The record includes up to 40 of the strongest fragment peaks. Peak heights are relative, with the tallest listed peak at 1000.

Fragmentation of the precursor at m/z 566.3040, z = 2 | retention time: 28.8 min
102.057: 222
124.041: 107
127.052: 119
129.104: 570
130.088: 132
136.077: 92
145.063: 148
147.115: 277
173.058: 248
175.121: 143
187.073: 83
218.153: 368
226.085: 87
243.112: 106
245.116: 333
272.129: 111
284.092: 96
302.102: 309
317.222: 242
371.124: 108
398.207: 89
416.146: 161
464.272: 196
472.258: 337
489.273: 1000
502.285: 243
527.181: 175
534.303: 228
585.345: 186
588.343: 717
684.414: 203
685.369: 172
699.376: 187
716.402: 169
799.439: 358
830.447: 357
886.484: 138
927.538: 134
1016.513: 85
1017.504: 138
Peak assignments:
175.121,y1 +R
472.258,y4 +PAE
585.345,y5 +L
684.414,y6 +V
799.439,y7 +D
927.538,y8 +K
464.272,y8(2+)
534.303,prec-CH4SO(2+)
102.057,imm E
Possible sequences:
1. GM(+15.99)KDVLPAER, 0.99
PTMs: oxidation on M2; Elemental formula: C47H82N14O16S; Theoretical neutral mass: 1130.5754 Da; Explained intensity: 22%; Backbone bonds with an ion: 6 of 9; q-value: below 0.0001; Observed mass: 1130.593 Da

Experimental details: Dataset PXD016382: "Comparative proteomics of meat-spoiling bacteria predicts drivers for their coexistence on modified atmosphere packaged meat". The digestion used trypsin. How were the spectra acquired? On Q Exactive HF-X, using HCD.